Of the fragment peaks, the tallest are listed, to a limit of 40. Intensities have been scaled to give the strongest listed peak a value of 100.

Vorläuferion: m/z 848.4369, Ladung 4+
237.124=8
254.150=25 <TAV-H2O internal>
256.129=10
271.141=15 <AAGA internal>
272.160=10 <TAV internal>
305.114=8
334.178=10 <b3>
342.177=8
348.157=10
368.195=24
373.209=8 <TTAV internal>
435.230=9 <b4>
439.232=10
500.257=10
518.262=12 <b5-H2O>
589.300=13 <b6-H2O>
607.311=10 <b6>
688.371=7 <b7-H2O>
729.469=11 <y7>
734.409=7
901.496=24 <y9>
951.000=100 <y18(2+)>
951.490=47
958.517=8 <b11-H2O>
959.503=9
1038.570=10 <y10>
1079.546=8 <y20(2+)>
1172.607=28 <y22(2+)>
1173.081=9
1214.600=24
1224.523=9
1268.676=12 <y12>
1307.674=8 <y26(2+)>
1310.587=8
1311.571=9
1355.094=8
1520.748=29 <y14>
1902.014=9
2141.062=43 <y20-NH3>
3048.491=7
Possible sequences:
1. AVYTTAVAAGAASVQEPGLLHDETHGDVATAVIR - probable
Cleavages seen: 12 of 33
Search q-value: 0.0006
Precursor neutral mass: 3389.718 Da
Order not fixed by the main ion series: A1-Y3, T5-A6, V7-A8, A9-A12, S13-V14, Q15-E16, P17-L20, H21-D22, E23-T24, G26-D27, V28-R34

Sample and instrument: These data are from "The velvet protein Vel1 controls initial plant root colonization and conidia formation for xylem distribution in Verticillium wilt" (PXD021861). Species of origin: Verticillium dahliae JR2. The study characterises the four velvet proteins of the plant-pathogenic fungus Verticillium dahliae (Vel1, Vel2, Vel3, Vos1) in development, secondary metabolism and tomato infection. For the proteomics part, GFP-tagged velvet proteins were affinity-purified from vegetative mycelium with GFP-Trap beads and compared with free GFP and wild-type controls to find interaction partners. Recorded for this sample: strain: JR2; material: mycelium; medium: potato dextrose medium; time: 72 h growth; extract: GFP-Trap affinity pull-down. Digestion was done with trypsin. Spectrometer: Q Exactive HF. Peaks come from MaxQuant's processed lists, in which most multiply charged fragments are given as 1+.